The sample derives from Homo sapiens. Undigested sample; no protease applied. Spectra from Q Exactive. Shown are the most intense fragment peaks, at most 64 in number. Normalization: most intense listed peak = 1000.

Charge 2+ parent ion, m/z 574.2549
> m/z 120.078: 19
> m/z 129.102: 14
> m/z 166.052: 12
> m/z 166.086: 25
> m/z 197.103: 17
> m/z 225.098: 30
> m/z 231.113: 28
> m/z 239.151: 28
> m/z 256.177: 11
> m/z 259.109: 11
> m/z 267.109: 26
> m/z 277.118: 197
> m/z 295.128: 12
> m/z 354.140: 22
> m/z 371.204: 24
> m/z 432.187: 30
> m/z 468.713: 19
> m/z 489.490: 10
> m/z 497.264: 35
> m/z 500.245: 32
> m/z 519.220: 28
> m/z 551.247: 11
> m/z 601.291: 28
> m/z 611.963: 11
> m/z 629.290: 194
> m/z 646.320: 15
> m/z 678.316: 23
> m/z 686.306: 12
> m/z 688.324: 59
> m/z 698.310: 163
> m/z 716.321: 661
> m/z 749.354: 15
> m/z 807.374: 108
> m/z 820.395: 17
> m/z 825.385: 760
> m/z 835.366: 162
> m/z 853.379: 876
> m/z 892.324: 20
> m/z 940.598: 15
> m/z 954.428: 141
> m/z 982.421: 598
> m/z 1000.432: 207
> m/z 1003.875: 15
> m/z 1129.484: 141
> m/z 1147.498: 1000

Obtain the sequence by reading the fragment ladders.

With a charge of 2+, the precursor at m/z 574.2549 amounts to 1146.495 Da as a neutral molecule.

The y series is read from the C-terminus and starts from water plus a proton (19.018):
y1 166.086: +147.068 = F
y2 295.128: +129.042 = E
y3 432.187: +137.059 = H
y4 519.220: +87.033 = S
y ion 892.324: +373.104 = residues not identified by this step
How far from the last y ion to MH+? 255.18 = tentatively R + V, order unknown

b series from the N-terminal end, starting value H+ (1.007):
b2 256.177: +255.170 = tentatively R + V, order unknown
b3 371.204: +115.027 = D
b4 500.245: +129.041 = E
b5 629.290: +129.045 = E
b6 716.321: +87.031 = S
b7 853.379: +137.058 = H
b8 982.421: +129.042 = E
The last b ion falls 147.07 short of MH+ minus water, which corresponds to F

Putting the steps together: [255.170]DEESHEF. This is not a full sequence.

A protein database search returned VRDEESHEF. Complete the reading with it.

The gap of 255.170 is VR, calculated 255.170.
Peptide mass: 1146.494 Da (calculated).

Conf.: very strong, 99%
Matched peaks:
120.078,immonium F
166.086,y1
197.103,int. SH-28
225.098,int. SH
239.151,b2-17
256.177,b2
267.109,int. HE
277.118,y2-18
295.128,y2
354.140,int. ESH
371.204,b3
432.187,y3
500.245,b4
519.220,y4
601.291,a5
629.290,b5
688.324,a6
698.310,b6-18
716.321,b6
825.385,a7
835.366,b7-18
853.379,b7
892.324,y7
954.428,a8
982.421,b8
1147.498,prec